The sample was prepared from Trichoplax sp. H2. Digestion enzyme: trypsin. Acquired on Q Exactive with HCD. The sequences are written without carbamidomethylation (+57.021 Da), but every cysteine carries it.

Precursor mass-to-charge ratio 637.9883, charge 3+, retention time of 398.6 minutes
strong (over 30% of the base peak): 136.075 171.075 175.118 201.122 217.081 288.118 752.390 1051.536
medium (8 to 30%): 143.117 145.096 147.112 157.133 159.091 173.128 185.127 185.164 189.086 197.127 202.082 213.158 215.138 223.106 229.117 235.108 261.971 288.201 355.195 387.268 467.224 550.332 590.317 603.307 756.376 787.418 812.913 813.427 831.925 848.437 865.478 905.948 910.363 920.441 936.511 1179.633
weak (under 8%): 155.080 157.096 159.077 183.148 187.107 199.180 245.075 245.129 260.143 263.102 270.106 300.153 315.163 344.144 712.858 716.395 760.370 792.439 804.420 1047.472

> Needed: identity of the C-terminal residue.
Arginine, symbol R.

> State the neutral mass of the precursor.
1910.943 Da = 3 × (m/z − 1.00728).

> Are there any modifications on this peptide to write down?
No modifications to list.

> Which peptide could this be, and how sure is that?
TDALSNMKDALDSYVIR
Confidence: very high

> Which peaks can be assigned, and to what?
136.075 is immonium Y, 157.133 is AL-CO internal, 173.128 is LS-CO internal, 175.118 is y1+, 185.127 is AL internal, 185.164 is VI-CO internal, 189.086 is a2+, 201.122 is LS internal, 202.082 is SN internal, 213.158 is VI internal, 217.081 is b2+, 229.117 is LD internal, 260.143 is MK internal, 270.106 is b3-H2O+, 288.118 is b3+, 288.201 is y2+, 300.153 is DAL internal, 315.163 is LSN internal, 387.268 is y3+, 550.332 is y4+, 590.317 is y10++, 712.858 is y12++, 752.390 is y6+, 756.376 is y13++, 812.913 is y14++, 848.437 is y15++, 865.478 is y7+, 905.948 is y16++, 936.511 is y8+, 1047.472 is b10+, 1051.536 is y9+, 1179.633 is y10+